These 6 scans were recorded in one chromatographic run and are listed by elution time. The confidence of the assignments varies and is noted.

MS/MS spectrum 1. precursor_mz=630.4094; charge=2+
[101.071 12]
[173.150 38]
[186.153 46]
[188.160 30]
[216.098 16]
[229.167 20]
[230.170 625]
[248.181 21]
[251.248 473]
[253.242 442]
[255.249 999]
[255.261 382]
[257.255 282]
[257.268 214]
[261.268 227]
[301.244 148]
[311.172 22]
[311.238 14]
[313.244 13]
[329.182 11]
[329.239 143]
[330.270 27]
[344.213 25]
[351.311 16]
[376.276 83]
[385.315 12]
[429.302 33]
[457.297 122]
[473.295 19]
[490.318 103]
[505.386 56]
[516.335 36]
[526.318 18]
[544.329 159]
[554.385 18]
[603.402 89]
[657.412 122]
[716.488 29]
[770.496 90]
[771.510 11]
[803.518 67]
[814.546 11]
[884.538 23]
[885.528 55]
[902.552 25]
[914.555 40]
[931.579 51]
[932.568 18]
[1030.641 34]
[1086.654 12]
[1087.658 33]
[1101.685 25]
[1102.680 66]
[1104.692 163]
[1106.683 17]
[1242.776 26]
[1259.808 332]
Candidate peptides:
1) (tmt)-VQSLLNK(tmt): 0.95
Protein match: Catalase (A0A3Q2EEA2); Position in protein: 493-499
Peak annotations: 230.170 [intact tag]; 1259.808 [p]; 544.329 [b3]; 301.244 [a1]; 329.239 [b1]; 457.297 [b2]; 657.412 [b4]; 490.318 [y2]; 770.496 [b5]; 603.402 [y3]; 376.276 [y1]; 803.518 [y5]; 931.579 [y6]; 914.555 [y6-NH3]; 516.335 [a3]; 429.302 [a2]; 716.488 [y4]; 884.538 [b6]; 311.172 [QSL-H2O internal]; 473.295 [y2-NH3]; 526.318 [b3-H2O]; 101.071 [Q immonium]; 329.182 [QSL internal]

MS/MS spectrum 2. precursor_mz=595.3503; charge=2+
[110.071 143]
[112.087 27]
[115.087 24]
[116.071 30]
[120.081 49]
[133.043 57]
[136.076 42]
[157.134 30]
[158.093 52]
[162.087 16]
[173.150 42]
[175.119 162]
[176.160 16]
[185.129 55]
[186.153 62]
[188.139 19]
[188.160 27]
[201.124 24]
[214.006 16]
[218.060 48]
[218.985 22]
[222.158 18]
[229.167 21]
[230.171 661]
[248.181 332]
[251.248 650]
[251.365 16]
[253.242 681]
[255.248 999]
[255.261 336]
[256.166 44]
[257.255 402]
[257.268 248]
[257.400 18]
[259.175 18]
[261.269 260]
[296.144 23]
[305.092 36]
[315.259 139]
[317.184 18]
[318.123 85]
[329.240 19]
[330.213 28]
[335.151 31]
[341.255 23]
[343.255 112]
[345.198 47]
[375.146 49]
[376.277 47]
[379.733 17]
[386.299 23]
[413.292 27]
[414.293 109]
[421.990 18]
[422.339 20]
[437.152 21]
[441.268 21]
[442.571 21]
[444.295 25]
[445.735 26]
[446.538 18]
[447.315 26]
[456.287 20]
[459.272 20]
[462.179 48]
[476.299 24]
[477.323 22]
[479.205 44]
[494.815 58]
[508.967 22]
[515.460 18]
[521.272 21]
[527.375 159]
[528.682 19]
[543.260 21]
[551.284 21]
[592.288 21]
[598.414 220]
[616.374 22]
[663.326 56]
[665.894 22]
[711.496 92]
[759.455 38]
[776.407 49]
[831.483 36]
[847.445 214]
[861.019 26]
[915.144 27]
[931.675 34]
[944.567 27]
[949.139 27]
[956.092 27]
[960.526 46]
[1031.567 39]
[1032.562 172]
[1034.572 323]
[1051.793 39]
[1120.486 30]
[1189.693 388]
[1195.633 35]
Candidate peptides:
1) (tmt)-LAINVSGMR: 0.35
2) another sequence or form: 0.65
Peak annotations: 230.171 [intact tag]; 1189.693 [p]; 847.445 [y8]; 175.119 [y1]; 527.375 [b3]; 315.259 [a1]; 343.255 [b1]; 414.293 [b2]; 663.326 [y6]; 158.093 [y1-NH3]; 776.407 [y7]; 112.087 [R-NH3 immonium]; 386.299 [a2]

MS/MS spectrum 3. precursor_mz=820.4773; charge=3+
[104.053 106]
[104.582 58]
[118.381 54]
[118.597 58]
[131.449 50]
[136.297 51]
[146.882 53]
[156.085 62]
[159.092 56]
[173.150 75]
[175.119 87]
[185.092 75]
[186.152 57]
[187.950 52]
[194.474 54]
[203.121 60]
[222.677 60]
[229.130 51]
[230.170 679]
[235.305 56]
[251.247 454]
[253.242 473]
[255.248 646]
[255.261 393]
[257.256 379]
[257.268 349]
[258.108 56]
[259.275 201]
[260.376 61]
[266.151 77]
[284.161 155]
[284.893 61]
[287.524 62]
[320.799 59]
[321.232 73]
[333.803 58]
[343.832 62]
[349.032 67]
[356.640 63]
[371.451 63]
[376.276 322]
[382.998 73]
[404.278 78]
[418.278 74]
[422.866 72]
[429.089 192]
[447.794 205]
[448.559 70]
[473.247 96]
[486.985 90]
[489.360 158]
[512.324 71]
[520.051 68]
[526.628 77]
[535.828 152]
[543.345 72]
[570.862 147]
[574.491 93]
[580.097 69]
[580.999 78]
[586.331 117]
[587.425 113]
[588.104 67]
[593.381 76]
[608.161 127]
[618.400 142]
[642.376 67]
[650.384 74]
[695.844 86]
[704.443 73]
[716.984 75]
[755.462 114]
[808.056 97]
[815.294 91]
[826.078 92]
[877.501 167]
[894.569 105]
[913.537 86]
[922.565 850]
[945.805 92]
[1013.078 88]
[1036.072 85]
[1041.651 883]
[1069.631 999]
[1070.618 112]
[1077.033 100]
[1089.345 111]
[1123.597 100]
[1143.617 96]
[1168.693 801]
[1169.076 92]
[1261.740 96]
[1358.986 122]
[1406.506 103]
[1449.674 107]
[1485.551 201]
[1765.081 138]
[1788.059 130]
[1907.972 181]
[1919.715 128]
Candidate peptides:
1) (tmt)-K(tmt)TFSFVMPSVMQEIK(tmt): 0.85
2) another sequence or form: 0.15
Protein match: Solute carrier family 37 member 4a (A0A3Q2CRZ8); Position in protein: 29-43
Peak annotations: 1069.631 [b5]; 1041.651 [a5]; 922.565 [b4]; 1168.693 [b6]; 230.170 [intact tag]; 376.276 [y1]; 877.501 [y5]; 489.360 [y2]; 284.161 [PSV internal]; 618.400 [y3]; 587.425 [b1]; 104.053 [M immonium]; 1143.617 [y8-NH3]; 266.151 [PSV-H2O internal]; 650.384 [b7++]; 418.278 [b3++]

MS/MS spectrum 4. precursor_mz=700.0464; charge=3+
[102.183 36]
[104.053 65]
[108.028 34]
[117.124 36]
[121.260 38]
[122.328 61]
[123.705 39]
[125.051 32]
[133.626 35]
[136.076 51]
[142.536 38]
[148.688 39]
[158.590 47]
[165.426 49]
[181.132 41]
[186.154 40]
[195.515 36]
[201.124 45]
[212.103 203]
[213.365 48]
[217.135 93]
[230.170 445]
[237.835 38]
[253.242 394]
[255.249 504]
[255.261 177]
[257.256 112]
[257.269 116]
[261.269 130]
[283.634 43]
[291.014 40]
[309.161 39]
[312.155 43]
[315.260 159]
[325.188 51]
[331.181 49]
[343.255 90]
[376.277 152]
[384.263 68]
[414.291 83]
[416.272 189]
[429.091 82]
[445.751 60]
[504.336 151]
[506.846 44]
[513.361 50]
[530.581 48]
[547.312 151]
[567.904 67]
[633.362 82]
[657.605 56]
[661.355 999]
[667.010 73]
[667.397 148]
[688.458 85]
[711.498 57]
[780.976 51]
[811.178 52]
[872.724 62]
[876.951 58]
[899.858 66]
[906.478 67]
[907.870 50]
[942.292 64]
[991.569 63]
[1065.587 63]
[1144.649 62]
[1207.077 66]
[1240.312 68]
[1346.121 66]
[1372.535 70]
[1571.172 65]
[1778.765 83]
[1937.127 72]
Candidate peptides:
1) (tmt)-SVMNPFAMPNLYQK(tmt): 0.95
Protein match: Stress-induced-phosphoprotein 1 (A0A3Q2DAR3); Position in protein: 123-136
Peak annotations: 661.355 [b4]; 230.170 [intact tag]; 416.272 [b2]; 376.277 [y1]; 504.336 [y2]; 547.312 [b3]; 667.397 [y3]; 633.362 [a4]; 104.053 [M immonium]; 991.569 [y6]; 325.188 [PNL internal]; 136.076 [Y immonium]

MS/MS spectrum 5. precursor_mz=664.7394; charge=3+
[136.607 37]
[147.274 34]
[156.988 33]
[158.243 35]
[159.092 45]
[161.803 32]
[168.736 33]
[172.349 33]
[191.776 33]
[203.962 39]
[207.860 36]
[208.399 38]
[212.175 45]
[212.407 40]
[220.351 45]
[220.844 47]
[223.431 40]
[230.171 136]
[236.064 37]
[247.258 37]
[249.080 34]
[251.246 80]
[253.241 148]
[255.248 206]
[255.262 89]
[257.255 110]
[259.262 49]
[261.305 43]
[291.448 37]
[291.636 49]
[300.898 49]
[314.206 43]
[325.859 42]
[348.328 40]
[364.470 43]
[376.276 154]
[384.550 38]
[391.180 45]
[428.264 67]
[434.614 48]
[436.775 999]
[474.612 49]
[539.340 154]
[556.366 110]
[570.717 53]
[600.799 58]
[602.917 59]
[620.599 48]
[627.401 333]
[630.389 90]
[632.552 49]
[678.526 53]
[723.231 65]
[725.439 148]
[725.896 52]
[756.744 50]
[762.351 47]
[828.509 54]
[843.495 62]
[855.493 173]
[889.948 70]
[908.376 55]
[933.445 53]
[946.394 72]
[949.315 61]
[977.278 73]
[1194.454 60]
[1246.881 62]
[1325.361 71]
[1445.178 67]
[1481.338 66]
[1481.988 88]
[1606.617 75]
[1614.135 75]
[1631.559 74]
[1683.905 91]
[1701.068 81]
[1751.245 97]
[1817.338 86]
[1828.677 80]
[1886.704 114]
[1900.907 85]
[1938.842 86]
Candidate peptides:
1) (tmt)-NVLAPMVVTISVYK(tmt): 0.85
2) another sequence or form: 0.15
Protein match: Acyl-CoA thioesterase 19 (A0A3Q2GG48); Position in protein: 41-54
Peak annotations: 627.401 [b4]; 855.493 [b6]; 539.340 [y2]; 376.276 [y1]; 725.439 [y4]; 230.171 [intact tag]; 556.366 [b3]

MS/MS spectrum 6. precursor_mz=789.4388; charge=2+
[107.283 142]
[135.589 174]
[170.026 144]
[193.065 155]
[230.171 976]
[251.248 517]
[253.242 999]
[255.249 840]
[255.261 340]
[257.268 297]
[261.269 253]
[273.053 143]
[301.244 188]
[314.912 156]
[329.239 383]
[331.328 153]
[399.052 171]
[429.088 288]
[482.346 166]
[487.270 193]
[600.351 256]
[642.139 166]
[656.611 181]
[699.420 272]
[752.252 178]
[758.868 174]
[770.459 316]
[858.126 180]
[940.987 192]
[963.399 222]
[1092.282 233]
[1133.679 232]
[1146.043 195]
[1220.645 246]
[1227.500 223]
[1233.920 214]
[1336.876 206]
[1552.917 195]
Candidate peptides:
1) (tmt)-QEIVALMNAFGR: 0.85
2) another sequence or form: 0.15
Peak annotations: 230.171 [intact tag]; 770.459 [b5]; 699.420 [b4]; 600.351 [b3]; 1220.645 [y11]; 487.270 [b2]

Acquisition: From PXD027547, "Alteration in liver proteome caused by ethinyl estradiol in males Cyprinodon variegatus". Organism(s): Cyprinodon variegatus. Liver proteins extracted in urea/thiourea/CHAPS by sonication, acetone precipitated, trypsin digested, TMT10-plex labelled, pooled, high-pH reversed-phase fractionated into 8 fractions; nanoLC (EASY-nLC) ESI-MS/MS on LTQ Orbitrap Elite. Conditions of this sample: run type: fraction series; material: liver; sex: male; TMT mix: 5 ethinyl estradiol 100 ng/L pools and 5 solvent control (DMSO) pools; time: 7 days exposure. The digestion used trypsin. Mass spectrometer used: LTQ Orbitrap Elite.